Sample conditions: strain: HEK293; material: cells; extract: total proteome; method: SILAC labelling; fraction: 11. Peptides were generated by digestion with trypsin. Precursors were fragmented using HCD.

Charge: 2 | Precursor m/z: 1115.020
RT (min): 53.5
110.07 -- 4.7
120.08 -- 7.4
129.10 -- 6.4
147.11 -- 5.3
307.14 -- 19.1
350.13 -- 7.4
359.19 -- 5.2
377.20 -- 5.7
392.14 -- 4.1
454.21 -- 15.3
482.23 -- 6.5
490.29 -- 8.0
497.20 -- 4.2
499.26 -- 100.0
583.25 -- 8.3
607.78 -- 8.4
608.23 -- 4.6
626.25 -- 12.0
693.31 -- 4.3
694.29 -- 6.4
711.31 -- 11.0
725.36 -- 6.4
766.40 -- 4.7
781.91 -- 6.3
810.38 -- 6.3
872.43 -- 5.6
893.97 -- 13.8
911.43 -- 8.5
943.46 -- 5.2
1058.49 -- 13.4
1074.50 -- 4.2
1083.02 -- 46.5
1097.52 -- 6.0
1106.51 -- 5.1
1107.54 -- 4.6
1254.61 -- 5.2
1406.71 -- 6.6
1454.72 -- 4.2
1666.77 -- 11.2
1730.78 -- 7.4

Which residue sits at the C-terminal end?
Lysine, i.e. K.

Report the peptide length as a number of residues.
18 residues in total.

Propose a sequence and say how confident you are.
RQVDPEFADM[+15.9949]ITVQEFC[+57.0215]K, 99%

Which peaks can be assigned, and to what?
[(499.26, "b4"), (1083.02, "prec-CH4SO++"), (307.14, "y2"), (454.21, "y3"), (1058.49, "b9"), (1666.77, "y14-CH4SO"), (711.31, "y5"), (911.43, "y7"), (583.25, "y4"), (1730.78, "y14"), (120.08, "immonium F"), (482.23, "b4-NH3"), (129.10, "y1-H2O"), (725.36, "b6"), (694.29, "y5-NH3"), (810.38, "y6"), (872.43, "b7"), (147.11, "y1"), (943.46, "b8"), (1254.61, "b11-CH4SO"), (1106.51, "prec-NH3++"), (693.31, "y5-H2O"), (1454.72, "b13-CH4SO")]

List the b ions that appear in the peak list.
b4, b6, b7, b8 and b9.